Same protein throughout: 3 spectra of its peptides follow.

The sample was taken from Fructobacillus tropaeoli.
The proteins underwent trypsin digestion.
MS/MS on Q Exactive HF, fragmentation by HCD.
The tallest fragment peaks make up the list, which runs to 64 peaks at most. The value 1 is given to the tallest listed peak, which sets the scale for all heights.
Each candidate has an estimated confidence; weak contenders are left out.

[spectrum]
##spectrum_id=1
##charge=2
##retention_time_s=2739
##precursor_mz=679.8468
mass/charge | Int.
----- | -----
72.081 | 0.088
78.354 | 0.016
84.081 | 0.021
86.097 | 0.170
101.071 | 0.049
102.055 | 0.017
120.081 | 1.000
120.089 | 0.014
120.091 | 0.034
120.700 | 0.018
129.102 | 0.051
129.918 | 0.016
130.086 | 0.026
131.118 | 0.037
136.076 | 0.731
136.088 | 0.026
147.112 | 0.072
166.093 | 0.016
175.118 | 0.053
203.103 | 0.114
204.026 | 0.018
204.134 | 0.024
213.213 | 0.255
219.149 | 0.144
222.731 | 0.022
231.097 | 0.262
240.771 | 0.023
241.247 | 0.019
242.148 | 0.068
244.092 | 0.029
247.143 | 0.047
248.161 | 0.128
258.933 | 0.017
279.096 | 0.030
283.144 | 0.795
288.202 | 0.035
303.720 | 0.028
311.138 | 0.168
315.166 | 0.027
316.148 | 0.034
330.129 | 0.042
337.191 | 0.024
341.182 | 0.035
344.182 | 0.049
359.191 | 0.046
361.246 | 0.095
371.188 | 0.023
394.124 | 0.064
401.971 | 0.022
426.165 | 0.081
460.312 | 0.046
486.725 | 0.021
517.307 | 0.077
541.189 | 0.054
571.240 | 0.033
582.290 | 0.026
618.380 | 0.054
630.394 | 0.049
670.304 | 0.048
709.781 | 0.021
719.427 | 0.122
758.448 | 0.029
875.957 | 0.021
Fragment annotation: y1 (147.112), y2 (248.161), y3 (361.246), y4 (460.312), y6 (618.380), y7 (719.427), b2 (311.138), b3 (426.165), b4 (541.189), y1-H2O (129.102), y1-NH3 (130.086), a2 (283.144), YD internal (279.096), DVT internal (316.148), DDV internal (330.129), VTGT internal (359.191), YDD internal (394.124), immonium V (72.081), immonium K-NH3 (84.081), immonium L/I (86.097), immonium F (120.081), immonium Y (136.076)
Possible identities:
- FYDDVTGTVITK	99%

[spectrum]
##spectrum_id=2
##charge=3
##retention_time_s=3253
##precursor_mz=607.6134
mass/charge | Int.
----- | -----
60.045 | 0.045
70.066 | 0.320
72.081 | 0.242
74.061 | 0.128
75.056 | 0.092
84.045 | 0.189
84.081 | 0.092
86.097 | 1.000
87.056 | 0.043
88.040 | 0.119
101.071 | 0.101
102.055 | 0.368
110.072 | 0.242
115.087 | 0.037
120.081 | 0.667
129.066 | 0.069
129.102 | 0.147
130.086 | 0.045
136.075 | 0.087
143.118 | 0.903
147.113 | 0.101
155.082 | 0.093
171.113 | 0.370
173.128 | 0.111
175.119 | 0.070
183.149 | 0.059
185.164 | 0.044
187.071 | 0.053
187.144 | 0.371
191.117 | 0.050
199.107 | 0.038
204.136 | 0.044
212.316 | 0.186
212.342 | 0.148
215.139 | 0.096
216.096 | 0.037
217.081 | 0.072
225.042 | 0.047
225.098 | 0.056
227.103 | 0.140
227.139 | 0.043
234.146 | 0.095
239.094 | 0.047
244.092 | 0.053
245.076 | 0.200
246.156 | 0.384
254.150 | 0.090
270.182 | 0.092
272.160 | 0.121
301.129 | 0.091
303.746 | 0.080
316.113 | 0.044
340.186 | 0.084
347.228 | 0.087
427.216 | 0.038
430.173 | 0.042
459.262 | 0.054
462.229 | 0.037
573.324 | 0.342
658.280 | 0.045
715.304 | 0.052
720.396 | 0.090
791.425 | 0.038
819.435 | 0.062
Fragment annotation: y1 (147.113), y1++ (74.061), y2 (234.146), y3 (347.228), y5 (573.324), y6 (720.396), y7 (791.425), b2 (301.129), b3 (430.173), b5 (658.280), b6 (715.304), y1-H2O (129.102), y1-NH3 (130.086), GAD internal (244.092), ADE internal (316.113), PEL internal (340.186), PELS internal (427.216), immonium S (60.045), immonium P (70.066), immonium E-H2O (84.045), immonium K-NH3 (84.081), immonium L/I (86.097), immonium D (88.040), immonium E (102.055), immonium H (110.072), immonium F (120.081), immonium Y (136.075)
Possible identities:
- YHEDLGADEAFPELSK	99%

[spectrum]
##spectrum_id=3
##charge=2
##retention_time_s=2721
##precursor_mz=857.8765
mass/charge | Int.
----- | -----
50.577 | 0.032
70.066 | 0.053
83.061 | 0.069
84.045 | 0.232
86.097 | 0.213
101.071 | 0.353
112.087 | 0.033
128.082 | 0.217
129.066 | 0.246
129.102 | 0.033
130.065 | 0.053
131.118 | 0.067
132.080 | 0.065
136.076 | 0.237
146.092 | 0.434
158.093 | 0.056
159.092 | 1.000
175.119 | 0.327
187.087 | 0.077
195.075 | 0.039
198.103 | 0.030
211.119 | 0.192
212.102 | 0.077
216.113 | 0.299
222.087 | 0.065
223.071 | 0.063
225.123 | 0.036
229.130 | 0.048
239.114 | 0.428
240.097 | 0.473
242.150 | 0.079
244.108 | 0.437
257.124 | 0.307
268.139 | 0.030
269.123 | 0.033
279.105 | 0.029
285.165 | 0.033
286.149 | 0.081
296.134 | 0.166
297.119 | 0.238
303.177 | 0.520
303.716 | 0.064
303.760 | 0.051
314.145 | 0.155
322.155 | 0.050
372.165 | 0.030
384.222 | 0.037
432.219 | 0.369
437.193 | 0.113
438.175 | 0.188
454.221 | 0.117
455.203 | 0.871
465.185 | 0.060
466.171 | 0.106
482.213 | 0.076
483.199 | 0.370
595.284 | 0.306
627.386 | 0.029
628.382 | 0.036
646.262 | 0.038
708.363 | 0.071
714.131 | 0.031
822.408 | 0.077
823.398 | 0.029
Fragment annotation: y1 (175.119), y2 (303.177), y3 (432.219), y4 (595.284), y5 (708.363), y6 (822.408), b2 (257.124), b3 (314.145), y1-NH3 (158.093), y2-H2O (285.165), b2-H2O (239.114), b2-NH3 (240.097), b3-H2O (296.134), b3-NH3 (297.119), b4-H2O (482.213), b4-NH3 (483.199), b5-NH3 (646.262), a1 (101.071), a2 (229.130), a3 (286.149), GW-CO internal (216.113), GW internal (244.108), QGW internal (372.165), immonium E-H2O (84.045), immonium L/I (86.097), immonium R-NH3 (112.087), immonium Y (136.076), immonium W (159.092)
Possible identities:
- QQGWYDDNLYEQR	99%

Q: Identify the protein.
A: Isoleucine--tRNA ligase (ileS, A0A3F3H804).

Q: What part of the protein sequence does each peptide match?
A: QQGWYDDNLYEQR (28-40), FYDDVTGTVITK (368-379), YHEDLGADEAFPELSK (897-912).

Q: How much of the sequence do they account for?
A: 41 of 932 residues, which is 4%.